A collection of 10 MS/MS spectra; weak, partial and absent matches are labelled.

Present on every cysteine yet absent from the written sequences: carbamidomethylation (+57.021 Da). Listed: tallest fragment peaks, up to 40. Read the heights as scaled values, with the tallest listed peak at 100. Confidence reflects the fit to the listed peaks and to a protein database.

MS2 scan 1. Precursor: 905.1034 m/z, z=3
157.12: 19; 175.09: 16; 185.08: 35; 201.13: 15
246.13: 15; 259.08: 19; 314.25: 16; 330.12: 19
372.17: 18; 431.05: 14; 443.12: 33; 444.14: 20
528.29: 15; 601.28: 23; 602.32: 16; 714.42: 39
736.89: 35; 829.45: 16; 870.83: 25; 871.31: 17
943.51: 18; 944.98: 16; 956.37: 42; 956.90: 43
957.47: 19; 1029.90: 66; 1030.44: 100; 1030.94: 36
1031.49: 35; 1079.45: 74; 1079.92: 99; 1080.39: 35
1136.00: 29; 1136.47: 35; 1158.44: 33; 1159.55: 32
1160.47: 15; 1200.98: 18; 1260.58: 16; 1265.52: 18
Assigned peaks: 157.12 is a2; 175.09 is y1; 185.08 is b2; 246.13 is y2; 314.25 is b3; 443.12 is b4; 528.29 is a5; 601.28 is y5; 714.42 is y6; 829.45 is y7; 870.83 is y16^2; 943.51 is y8; 956.90 is y18^2; 1029.90 is y19^2; 1030.44 is y9; 1079.92 is y20^2; 1136.47 is y21^2; 1158.44 is y11; 1200.98 is y22^2; 1265.52 is y23^2
Peptide matches:
* LAEEIVFGDEEVTTGASNDLQQVAR + a sodium ion in place of a proton (+21.982 Da) (site open) [good, 90%]

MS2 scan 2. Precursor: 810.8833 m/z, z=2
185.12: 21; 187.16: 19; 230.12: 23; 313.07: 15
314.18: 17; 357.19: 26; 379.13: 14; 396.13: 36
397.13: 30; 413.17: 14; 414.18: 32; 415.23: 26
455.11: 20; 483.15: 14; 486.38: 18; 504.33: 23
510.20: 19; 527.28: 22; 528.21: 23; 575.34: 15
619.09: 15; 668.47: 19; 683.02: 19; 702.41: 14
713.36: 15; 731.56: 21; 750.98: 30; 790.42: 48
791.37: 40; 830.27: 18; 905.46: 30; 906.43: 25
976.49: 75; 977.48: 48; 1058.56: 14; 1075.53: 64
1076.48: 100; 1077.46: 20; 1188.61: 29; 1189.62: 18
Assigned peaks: nothing assigned
Peptide matches: not identified

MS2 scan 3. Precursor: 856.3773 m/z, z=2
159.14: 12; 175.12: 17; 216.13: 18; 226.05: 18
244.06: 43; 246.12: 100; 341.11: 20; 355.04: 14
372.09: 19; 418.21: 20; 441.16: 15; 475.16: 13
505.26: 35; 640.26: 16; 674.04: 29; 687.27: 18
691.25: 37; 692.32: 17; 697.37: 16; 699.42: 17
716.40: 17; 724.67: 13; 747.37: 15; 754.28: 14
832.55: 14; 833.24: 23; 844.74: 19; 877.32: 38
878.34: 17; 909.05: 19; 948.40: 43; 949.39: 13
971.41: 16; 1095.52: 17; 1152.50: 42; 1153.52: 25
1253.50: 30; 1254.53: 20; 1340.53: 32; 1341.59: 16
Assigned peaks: 159.14 is W immonium; 175.12 is y1; 216.13 is a2; 226.05 is b2-H2O; 244.06 is b2; 246.12 is y2; 355.04 is b3-NH3; 372.09 is b3; 418.21 is y4; 441.16 is b4-H2O; 475.16 is y8^2; 505.26 is y5; 691.25 is y6; 692.32 is y6 13C; 877.32 is y7; 878.34 is y7 13C; 948.40 is y8; 949.39 is y8 13C; 1095.52 is y9; 1152.50 is y10; 1153.52 is y10 13C; 1253.50 is y11; 1254.53 is y11 13C; 1340.53 is y12; 1341.59 is y12 13C
Peptide matches:
* DQQSTGFAWWSGN[Deamidated]AR [firm, 98%]
Modified residues: deamidation on N13
Order not fixed by the main ion series: D1-Q2, G12-N13

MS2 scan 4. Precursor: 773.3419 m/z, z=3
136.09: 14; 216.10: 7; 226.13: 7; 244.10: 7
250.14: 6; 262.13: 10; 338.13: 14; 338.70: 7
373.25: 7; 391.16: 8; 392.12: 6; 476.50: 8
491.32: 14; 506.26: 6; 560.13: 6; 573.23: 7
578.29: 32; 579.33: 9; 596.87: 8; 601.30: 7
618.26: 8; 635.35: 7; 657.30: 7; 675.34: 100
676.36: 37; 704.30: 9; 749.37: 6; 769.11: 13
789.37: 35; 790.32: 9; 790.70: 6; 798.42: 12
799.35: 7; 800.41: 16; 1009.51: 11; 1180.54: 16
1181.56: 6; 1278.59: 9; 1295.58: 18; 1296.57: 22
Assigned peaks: 136.09 is Y immonium; 216.10 is a2; 226.13 is b2-H2O; 244.10 is b2; 338.13 is y7^2; 373.25 is b3-H2O; 391.16 is b3; 491.32 is y5; 578.29 is y6; 579.33 is y6 13C; 601.30 is b5-NH3; 618.26 is b5; 657.30 is y7-H2O; 675.34 is y7; 676.36 is y7 13C; 704.30 is a6; 789.37 is y8; 790.32 is y8 13C; 1009.51 is y10; 1180.54 is y12; 1181.56 is y12 13C; 1278.59 is y13-NH3; 1295.58 is y13
Peptide matches:
* NEM[Oxidation]NINYKN[Deamidated]GNGYNPSGTTGR [fair, 65%]
* NEM[Oxidation]NINYKNGN[Deamidated]GYNPSGTTGR [speculative, 30%]
Localization is not certain.

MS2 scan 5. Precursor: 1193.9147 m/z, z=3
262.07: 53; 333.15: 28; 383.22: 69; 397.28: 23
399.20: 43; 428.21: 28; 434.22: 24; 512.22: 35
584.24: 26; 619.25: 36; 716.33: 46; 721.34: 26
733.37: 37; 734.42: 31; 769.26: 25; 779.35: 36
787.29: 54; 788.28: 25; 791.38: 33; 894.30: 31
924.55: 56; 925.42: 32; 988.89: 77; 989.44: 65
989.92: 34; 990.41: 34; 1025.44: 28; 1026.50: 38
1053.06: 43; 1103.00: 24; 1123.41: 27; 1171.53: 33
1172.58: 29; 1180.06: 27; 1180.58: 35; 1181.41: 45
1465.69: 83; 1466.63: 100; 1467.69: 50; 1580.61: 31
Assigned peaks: 262.07 is y2 or b2; 333.15 is b3; 434.22 is b4; 716.33 is y6; 721.34 is a7; 733.37 is y14^2; 769.26 is y7-H2O; 787.29 is y7; 788.28 is y7 13C; 924.55 is y8; 925.42 is y8 13C; 988.89 is y19^2; 1025.44 is y9; 1103.00 is y21^2; 1180.58 is y23^2; 1465.69 is y14; 1580.61 is y15
Peptide matches:
* FNATSDITGVTNPGLDPLADN[Deamidated]GGPTQTHALQNVSR [good, 85%]
Modified residues: deamidation on N21
Order not fixed by the main ion series: F1-A3, S5-N12, P13-G14, L15-D16, P17-D20, G22-Q26, L30-R35

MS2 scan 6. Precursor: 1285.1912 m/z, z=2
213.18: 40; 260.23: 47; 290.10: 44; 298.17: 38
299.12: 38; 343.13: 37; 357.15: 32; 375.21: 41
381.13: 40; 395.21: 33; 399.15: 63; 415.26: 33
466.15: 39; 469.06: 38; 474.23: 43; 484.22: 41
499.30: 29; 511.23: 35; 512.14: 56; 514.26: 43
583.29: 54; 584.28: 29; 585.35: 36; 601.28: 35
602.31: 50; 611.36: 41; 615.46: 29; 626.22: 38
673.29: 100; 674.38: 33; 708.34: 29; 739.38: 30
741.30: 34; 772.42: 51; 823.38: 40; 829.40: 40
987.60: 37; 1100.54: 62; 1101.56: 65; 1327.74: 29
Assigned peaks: 213.18 is b2; 260.23 is y2; 375.21 is y3; 381.13 is b4-H2O; 399.15 is b4; 474.23 is y4; 514.26 is b5; 583.29 is b6-H2O; 601.28 is b6; 602.31 is y5; 673.29 is y6; 674.38 is y6 13C; 772.42 is y7; 829.40 is b8; 987.60 is y9; 1100.54 is y10; 1327.74 is y12
Peptide matches:
* VLVSDSIDQN[Deamidated]GINILSQVAQVDIK [good, 95%]
Modified residues: deamidation on N10
Order not fixed by the main ion series: V1-L2, V3-S4, I7-D8, Q9-I12, N13-I14, S16-Q17, I23-K24

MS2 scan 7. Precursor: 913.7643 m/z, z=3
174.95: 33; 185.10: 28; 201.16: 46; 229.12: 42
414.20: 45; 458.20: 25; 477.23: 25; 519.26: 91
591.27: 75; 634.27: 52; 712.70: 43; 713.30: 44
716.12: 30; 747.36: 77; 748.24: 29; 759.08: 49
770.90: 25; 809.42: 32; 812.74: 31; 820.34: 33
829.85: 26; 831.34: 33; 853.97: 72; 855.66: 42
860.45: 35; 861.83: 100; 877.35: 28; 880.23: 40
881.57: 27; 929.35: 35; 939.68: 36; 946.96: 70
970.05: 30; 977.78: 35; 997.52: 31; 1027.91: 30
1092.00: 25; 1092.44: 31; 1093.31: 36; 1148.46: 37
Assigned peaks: 174.95 is y1; 201.16 is a2; 229.12 is b2; 458.20 is b8^2; 519.26 is y5; 634.27 is y6; 712.70 is b12^2; 747.36 is y7; 812.74 is b14^2; 860.45 is y8; 1027.91 is y18^2; 1092.44 is y19^2; 1148.46 is y20^2
Peptide matches:
* VESQLQETLDENAQQQLIDSSIGR plus a calcium ion in place of two protons (+37.947 Da), site not determined [tentative, 40%]

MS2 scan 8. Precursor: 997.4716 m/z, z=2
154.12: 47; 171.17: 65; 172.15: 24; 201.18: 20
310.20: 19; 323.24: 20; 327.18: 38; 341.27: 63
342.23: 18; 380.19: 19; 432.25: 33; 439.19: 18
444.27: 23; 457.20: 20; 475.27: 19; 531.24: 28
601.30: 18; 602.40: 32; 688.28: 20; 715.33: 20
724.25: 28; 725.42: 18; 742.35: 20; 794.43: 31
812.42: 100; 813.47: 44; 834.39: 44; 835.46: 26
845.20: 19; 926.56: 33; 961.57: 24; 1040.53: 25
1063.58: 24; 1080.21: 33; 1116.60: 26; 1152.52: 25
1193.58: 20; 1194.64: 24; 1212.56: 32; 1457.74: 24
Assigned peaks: 310.20 is b3-H2O; 432.25 is y4; 457.20 is b4-H2O; 475.27 is b4; 531.24 is y5; 602.40 is y6; 715.33 is y7; 794.43 is y8-H2O; 812.42 is y8; 813.47 is y8 13C; 834.39 is y15^2; 1040.53 is y10; 1194.64 is y12-H2O; 1212.56 is y12
Peptide matches:
* EPTFCM[Oxidation]GDDIPLAVLSGR [firm, 99%]
Modified residues: oxidation on M6
Order not fixed by the main ion series: E1-T3, C5-M6, G7-D8, D9-I10, L15-R18

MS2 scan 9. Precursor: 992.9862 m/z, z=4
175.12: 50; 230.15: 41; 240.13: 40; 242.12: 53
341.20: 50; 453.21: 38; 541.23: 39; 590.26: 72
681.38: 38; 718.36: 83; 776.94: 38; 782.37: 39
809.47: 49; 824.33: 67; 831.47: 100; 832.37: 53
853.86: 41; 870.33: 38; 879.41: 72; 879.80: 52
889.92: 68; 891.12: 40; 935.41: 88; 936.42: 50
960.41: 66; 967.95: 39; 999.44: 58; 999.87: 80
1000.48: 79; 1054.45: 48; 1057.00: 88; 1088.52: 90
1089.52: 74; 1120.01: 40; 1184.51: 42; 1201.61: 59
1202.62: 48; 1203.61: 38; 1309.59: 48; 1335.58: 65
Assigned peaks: 175.12 is y1; 230.15 is b2; 590.26 is y4; 718.36 is y5; 824.33 is b7; 831.47 is y6; 832.37 is y6 13C; 935.41 is b15^2 or b8-H2O; 960.41 is y7; 999.44 is b16^2; 1088.52 is y8; 1089.52 is y8 13C; 1120.01 is b18^2; 1184.51 is b19^2; 1201.61 is y9; 1202.62 is y9 13C
Peptide matches:
* TQLHQTDEERENM[Oxidation]QIQLQETQAVLQEIQTQWR isolated at M+1 [good, 90%]
Modified residues: oxidation on M13
Order not fixed by the main ion series: T1-Q2, L3-D7, E8-Q16, L17-Q18, T20-V23, T29-W31

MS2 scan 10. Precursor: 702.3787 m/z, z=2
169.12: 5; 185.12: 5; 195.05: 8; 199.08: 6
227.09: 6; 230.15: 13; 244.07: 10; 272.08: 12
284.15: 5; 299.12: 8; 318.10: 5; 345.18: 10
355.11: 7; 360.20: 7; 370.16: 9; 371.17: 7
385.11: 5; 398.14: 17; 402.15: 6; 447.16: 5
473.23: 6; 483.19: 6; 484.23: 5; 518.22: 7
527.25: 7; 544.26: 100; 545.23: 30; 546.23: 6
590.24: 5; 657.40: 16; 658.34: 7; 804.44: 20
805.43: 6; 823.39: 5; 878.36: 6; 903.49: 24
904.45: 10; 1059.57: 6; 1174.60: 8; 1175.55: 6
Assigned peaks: 230.15 is b2; 345.18 is b3; 360.20 is y3; 385.11 is b4-NH3; 402.15 is b4; 447.16 is y4; 473.23 is a5; 483.19 is b5-H2O; 527.25 is y5-NH3; 544.26 is y5; 545.23 is y5 13C; 657.40 is y6; 658.34 is y6 13C; 804.44 is y7; 805.43 is y7 13C; 903.49 is y8; 904.45 is y8 13C; 1059.57 is y10; 1174.60 is y11; 1175.55 is y11 13C
Peptide matches:
* TQN[Deamidated]GVVFIPSNVK [firm, 99%]
Modified residues: deamidation on N3
Order not fixed by the main ion series: T1-Q2, N11-K13

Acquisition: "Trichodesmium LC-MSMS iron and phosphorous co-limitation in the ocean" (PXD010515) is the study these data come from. Species of origin: Trichodesmium erythraeum IMS101. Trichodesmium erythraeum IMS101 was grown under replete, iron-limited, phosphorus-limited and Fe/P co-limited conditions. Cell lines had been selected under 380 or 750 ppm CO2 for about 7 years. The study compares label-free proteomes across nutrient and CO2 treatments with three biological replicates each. Sample details: strain: IMS101. The enzyme used for digestion was trypsin. The instrument in this experiment was Orbitrap Fusion. Fragments were measured at unit resolution, so match them within 0.5 m/z.